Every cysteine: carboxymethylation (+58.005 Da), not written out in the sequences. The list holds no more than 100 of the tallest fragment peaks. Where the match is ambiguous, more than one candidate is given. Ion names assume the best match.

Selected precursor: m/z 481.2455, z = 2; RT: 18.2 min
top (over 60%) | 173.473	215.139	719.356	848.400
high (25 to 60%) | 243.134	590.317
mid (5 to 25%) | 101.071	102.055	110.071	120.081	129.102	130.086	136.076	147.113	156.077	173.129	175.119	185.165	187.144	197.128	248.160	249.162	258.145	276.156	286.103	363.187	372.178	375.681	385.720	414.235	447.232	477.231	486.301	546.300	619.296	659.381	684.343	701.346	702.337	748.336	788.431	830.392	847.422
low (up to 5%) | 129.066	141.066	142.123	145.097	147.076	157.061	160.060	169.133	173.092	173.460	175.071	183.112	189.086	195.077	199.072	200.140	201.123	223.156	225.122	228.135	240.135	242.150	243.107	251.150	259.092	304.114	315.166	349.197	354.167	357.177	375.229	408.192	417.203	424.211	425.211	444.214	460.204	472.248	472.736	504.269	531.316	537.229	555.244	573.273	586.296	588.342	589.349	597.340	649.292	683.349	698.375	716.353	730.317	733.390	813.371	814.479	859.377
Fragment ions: 147.113 is y1 +K, 276.156 is y2 +E, 363.187 is y3 +S, 477.231 is y4 +N, 590.317 is y5 +L, 719.356 is y6 +E, 848.400 is y7 +E, 243.134 is b2 +IE, 372.178 is b3 +E, 129.102 is y1-18, 130.086 is y1-17, 258.145 is y2-18, 460.204 is y4-17, 701.346 is y6-18, 702.337 is y6-17, 830.392 is y7-18, 225.122 is b2-18, 354.167 is b3-18, 215.139 is a2, 472.736 is parent-17^2, 200.140 is int LN-28, 228.135 is int LN, 259.092 is int EE, 315.166 is int LNS, 357.177 is int ELN, 102.055 is imm. E
Peptide: IEELNSEK 0.99
Formula: C40H68N10O17
Calculated mass: 960.4764 Da
Mass error: +0.1 ppm
Backbone bonds with an ion: 7 of 7
Order taken from the database: none
Probable second peptide in the scan: SSELVSANR (2+, m/z 481.75): 175.071 is b2, 175.119 is y1, 304.114 is b3, 447.232 is y4, 546.300 is y5, 659.381 is y6, 788.431 is y7

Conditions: The sample material stems from Sus scrofa. Recorded for this sample: material: vocal fold; treatment: decellularized. The sample was digested using trypsin. The instrument in this experiment was Orbitrap Fusion.